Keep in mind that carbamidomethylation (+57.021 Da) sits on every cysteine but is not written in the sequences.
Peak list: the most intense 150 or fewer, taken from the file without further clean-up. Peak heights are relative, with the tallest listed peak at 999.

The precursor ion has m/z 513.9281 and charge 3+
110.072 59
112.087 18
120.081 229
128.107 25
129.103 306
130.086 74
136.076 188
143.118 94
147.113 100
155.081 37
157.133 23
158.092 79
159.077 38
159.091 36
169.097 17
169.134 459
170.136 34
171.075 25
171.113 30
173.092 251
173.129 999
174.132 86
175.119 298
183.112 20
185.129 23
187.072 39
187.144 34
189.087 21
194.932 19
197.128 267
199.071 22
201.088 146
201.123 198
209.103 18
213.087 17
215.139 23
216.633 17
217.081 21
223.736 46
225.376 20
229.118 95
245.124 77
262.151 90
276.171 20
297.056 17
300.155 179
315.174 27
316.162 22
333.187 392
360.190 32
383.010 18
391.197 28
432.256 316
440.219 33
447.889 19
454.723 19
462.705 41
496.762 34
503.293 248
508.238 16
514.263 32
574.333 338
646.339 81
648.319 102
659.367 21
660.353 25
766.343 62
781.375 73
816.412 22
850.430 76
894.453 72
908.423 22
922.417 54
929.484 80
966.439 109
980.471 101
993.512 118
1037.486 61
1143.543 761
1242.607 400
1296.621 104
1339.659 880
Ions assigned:
112.087  immonium R-NH3
136.076  immonium Y
143.118  internal AV-CO
158.092  y1-NH3+
159.077  internal AS
169.097  internal PA
169.134  internal PV-CO
170.136  internal PV-CO M+1
171.113  internal AV
173.129  a2+
174.132  a2+ M+1
175.119  y1+
183.112  b2-H2O+
197.128  internal PV
201.123  b2+
216.633  y4++
245.124  y2-NH3+
262.151  y2+
315.174  y3-H2O+
316.162  y3-NH3+
333.187  y3+
360.190  internal PVY
432.256  y4+
440.219  y9++
503.293  y5+
574.333  y6+
980.471  y10+
1037.486  b10+
1143.543  y11+
1242.607  y12+
1339.659  y13+
Candidate sequences:
1) SLPVYTPADAAVASR + a sodium ion in place of a proton (+21.982 Da) (site open): 90%
Protein match: Transketolase (BJF96_g2608, A0A2J8FS45); Residues: 345-359; Protein's organism: Verticillium dahliae

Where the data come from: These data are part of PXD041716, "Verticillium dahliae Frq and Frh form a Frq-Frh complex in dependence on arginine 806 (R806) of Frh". Taxonomy: Verticillium dahliae JR2. Digested with trypsin. Spectra were acquired on Q Exactive HF. Fragment m/z values are singly charged equivalents where a charge could be assigned, and as recorded otherwise.